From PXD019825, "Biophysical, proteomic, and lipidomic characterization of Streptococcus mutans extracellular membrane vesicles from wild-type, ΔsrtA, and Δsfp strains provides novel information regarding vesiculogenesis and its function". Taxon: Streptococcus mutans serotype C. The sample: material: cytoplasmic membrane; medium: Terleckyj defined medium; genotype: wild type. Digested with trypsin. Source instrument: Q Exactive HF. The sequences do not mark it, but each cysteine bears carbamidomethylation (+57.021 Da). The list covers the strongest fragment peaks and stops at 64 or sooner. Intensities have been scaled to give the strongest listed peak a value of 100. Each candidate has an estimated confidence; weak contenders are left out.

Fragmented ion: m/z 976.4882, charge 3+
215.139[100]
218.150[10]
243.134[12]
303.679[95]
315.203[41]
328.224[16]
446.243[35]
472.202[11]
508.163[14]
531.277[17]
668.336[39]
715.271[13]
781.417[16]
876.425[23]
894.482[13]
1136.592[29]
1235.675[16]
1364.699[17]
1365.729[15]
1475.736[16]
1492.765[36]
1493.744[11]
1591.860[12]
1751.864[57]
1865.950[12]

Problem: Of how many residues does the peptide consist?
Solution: 25 residues in total.

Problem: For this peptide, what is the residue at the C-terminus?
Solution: K, that is, lysine.

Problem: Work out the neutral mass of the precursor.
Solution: The neutral mass is 2926.443 Da, from (m/z − 1.00728) × 3.

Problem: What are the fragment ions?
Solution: y2 +AK = 218.15, y3 +P = 315.20, y5 +SE = 531.28, y6 +H = 668.34, y7 +L = 781.42, y10 +NQL = 1136.59, y11 +V = 1235.68, y12 +E = 1364.70, y13 +Q = 1492.77, y14 +V = 1591.86, y15 +C = 1751.86, y15²⁺ = 876.43, b2 +TI = 215.14, b3 +L = 328.22, y13-NH3 = 1475.74, LE internal = 243.13, LEND internal = 472.20

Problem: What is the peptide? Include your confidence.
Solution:
1. TILENDYDVICVQEVNQLLHSEPAK	99%